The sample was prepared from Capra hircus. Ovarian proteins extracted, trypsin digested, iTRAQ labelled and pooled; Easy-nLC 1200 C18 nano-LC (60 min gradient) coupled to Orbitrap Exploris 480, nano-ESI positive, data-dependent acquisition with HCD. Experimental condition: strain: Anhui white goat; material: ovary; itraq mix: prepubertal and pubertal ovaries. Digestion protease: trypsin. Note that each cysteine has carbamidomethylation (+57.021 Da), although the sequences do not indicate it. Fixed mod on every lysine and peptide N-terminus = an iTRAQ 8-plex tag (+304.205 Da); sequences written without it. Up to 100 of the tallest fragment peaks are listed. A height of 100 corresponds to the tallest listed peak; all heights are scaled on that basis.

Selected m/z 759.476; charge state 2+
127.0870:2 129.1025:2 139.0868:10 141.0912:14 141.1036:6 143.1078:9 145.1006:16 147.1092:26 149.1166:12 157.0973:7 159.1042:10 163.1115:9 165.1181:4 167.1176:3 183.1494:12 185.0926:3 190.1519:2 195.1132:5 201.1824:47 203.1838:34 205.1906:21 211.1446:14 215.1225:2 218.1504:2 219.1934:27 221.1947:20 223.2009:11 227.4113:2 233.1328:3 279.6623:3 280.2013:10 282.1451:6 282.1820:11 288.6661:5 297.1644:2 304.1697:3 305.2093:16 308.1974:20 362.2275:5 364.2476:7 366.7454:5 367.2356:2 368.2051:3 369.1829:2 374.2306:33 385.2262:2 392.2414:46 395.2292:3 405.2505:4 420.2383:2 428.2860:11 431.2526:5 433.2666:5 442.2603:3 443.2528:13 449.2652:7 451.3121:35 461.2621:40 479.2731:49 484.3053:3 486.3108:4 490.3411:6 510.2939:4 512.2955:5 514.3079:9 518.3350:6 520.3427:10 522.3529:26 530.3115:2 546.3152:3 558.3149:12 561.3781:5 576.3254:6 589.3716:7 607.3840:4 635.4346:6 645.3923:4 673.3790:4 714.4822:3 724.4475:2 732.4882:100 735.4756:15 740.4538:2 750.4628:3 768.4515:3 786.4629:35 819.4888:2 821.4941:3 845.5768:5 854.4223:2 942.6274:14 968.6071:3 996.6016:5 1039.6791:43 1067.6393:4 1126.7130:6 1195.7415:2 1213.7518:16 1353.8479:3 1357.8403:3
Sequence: SSPPIPLAK, 99%
Mods: only the fixed ones | Theoretical neutral mass: 1516.9438 Da | Backbone bonds with an ion: 8 of 8 | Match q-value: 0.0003 | Precursor neutral mass: 1516.937 Da
Fragment matches:
- y1, 451.3121
- y2, 522.3529
- y3, 635.4346
- y4, 732.4882
- y4^2+, 366.7454
- y5, 845.5768
- y6, 942.6274
- y7, 1039.6791
- y7^2+, 520.3427
- y8, 1126.7130
- b1, 392.2414
- b2, 479.2731
- b3, 576.3254
- b4, 673.3790
- b5, 786.4629
- b7, 996.6016
- b8, 1067.6393
- y4-H2O, 714.4822
- b2-H2O, 461.2621
- b3-H2O, 558.3149
- b5-H2O, 768.4515
- a1, 364.2476
- a7, 968.6071
- precursor-H2O^2+, 750.4628
- int. SP-CO, 157.0973
- int. PP-CO, 167.1176
- int. PI-CO, 183.1494
- int. SP, 185.0926
- int. PP, 195.1132
- int. PI, 211.1446
- int. SPP, 282.1451
- int. PLA, 282.1820
- int. PPI, 308.1974
- int. SPPI, 395.2292
- int. PPIP, 405.2505
- int. PPIPL, 518.3350
- int. PPIPLA, 589.3716
- intact tag, 305.2093